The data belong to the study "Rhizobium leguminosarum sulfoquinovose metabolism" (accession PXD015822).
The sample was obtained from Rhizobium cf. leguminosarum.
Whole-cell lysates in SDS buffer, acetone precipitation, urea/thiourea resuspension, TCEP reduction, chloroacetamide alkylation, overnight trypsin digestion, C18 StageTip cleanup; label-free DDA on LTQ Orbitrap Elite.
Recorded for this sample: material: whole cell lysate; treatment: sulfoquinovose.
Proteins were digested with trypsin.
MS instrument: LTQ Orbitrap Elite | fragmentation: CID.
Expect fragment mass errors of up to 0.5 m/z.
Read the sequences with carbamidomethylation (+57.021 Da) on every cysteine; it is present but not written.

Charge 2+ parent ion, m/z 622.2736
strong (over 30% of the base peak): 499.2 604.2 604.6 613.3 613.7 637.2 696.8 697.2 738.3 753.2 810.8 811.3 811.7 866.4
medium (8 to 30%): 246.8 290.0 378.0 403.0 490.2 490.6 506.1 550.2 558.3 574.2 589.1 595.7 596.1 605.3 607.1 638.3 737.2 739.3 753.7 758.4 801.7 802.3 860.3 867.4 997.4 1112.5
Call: MDMQTSFLDR
Estimated confidence: 99%
Backbone bonds with an ion: 8 of 9 | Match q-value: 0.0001 | Measured neutral mass: 1242.533 Da | Order not shown by the fragments: D9-R10
What each peak is: 246.8 b(2); 290.0 y(2); 378.0 b(3); 403.0 y(3); 490.2 y(8)-H2O 2+; 499.2 y(8) 2+; 506.1 b(4); 550.2 y(4); 589.1 b(5)-H2O; 607.1 b(5); 613.3 p-H2O 2+; 637.2 y(5); 638.3 y(5) isotope; 738.3 y(6); 739.3 y(6) isotope; 866.4 y(7); 867.4 y(7) isotope; 997.4 y(8); 1112.5 y(9)